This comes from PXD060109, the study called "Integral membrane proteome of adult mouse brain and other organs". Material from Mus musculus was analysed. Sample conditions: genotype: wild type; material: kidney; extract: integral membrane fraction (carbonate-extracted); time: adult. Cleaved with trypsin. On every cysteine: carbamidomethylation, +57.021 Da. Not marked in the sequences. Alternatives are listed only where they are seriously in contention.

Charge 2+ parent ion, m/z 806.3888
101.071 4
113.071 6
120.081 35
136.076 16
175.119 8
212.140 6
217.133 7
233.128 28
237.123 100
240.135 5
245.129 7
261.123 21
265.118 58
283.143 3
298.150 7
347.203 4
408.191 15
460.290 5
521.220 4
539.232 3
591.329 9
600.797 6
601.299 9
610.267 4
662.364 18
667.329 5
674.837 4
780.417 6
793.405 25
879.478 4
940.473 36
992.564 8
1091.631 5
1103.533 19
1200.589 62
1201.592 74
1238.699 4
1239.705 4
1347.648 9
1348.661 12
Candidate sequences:
#1 TYFPYFMAMLTAR 99%
Elemental formula: C77H110N16O18S2
Theoretical neutral mass: 1610.7625 Da
Mass error: +0.3 ppm
Matched intensity: 87%
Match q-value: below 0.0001
Source protein: Thiol S-methyltransferase TMT1B (Tmt1b, Q9DD20)
Organism: Mus musculus
Precursor neutral mass: 1610.763 Da
Interpreted peaks: imm(F) at 120.08, imm(Y) at 136.08, y1 at 175.12, internal FP-CO at 217.13, internal PY-CO at 233.13, a2 at 237.12, internal FP at 245.13, internal PY at 261.12, b2 at 265.12, y3 at 347.20, internal YFP at 408.19, y4 at 460.29, internal PYFM at 539.23, y5 at 591.33, y10++ at 600.80, internal PYFMA at 610.27, y6 at 662.36, y7 at 793.41, y8 at 940.47, y9 at 1103.53, y10 at 1200.59, y10 M+1 at 1201.59, y11 at 1347.65, y11 M+1 at 1348.66
Probably mixed in: GMGGAFVLVLYDEIK, 2+, precursor 806.43. Ions: b6 at 521.22, y5 at 667.33, y6 at 780.42, y7 at 879.48, y8 at 992.56, y9 at 1091.63, y10 at 1238.70